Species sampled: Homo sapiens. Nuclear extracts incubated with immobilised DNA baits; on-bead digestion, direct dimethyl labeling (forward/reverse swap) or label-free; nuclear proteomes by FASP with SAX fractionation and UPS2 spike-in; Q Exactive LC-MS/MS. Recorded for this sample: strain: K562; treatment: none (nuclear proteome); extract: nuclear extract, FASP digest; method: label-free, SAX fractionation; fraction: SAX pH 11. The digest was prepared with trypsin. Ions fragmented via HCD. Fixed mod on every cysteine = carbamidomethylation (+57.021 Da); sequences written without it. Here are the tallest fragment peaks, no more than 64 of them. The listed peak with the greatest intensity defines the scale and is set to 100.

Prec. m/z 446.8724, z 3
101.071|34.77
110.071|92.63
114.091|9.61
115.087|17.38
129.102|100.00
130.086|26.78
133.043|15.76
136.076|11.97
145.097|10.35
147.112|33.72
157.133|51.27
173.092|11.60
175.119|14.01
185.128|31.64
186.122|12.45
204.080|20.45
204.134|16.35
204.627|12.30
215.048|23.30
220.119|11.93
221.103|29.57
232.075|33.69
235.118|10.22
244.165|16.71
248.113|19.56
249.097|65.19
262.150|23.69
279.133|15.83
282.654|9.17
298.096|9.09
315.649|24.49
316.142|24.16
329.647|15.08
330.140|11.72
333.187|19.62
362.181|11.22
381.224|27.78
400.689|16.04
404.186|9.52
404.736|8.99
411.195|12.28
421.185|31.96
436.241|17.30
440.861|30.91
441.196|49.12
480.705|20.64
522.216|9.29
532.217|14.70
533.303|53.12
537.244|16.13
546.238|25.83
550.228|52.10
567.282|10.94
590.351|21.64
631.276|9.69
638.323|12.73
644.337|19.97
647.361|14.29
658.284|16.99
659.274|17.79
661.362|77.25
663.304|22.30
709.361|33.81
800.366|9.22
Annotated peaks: y1-H2O (129.10), H immonium (110.07), b2-NH3 (249.10), y5 (550.23), precursor-NH3+++ (441.20), a1 (101.07), y1 (147.11), y4 (421.19), y1-NH3 (130.09), y8++ (480.71), b2-H2O (248.11), b5-NH3 (659.27), b5-H2O (658.28), y2 (204.13), y9++ (537.24), y7++ (400.69), C(cam) immonium (133.04), b5-H2O++ (329.65), y2-H2O (186.12), b5-NH3++ (330.14), b3-NH3 (362.18), y10+++ (404.19), b4-NH3 (522.22), y7 (800.37)
Possible sequences: {"QHICHIQ[Deamidated]GCGK": "55%", "QHICHIEGCGK": "40%"}
The fragments do not clearly separate these candidates.
Observed mass: 1337.595 Da